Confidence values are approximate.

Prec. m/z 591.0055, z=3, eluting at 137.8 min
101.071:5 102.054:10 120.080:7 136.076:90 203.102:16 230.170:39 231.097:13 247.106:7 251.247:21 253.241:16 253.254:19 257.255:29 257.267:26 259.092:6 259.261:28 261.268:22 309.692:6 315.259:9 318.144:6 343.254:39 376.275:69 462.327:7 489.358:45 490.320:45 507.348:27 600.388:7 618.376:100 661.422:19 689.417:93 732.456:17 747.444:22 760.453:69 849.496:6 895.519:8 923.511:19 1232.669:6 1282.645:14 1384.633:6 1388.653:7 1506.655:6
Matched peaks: y1 (376.275), y2 (489.358), y4 (747.444), b1 (343.254), b2 (490.320), b3 (618.376), b4 (689.417), b5 (760.453), b6 (923.511), b9 (1282.645), y3-H2O (600.388), a1 (315.259), a2 (462.327), a4 (661.422), a5 (732.456), a6 (895.519), internal TE-CO (203.102), internal TE (231.097), internal EE (259.092), Q immonium (101.071), E immonium (102.054), F immonium (120.080), Y immonium (136.076), tag ion (230.170)
Leading candidate: (tmt)-LFQAAYTEEIK(tmt) - 99%
Modified residues: a TMT 6/10/11-plex tag on the N-terminus and a TMT 6/10/11-plex tag on K11 | Calculated mass: 1769.9969 Da | Matched intensity: 76% | Cleavages seen: 9 of 10 | Neutral mass: 1769.995 Da | Residues whose order the peaks leave open: none

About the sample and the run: Source species: Mytilus galloprovincialis. Experimental condition: material: oocytes; multiplexed conditions: seawater control, DMSO 1.5 M, ethylene glycol 1.5 M, each cryoprotectant with flash freezing or monitored slow freezing; fraction: 5. The digesting enzyme was trypsin. The peptides were measured on LTQ Orbitrap Elite.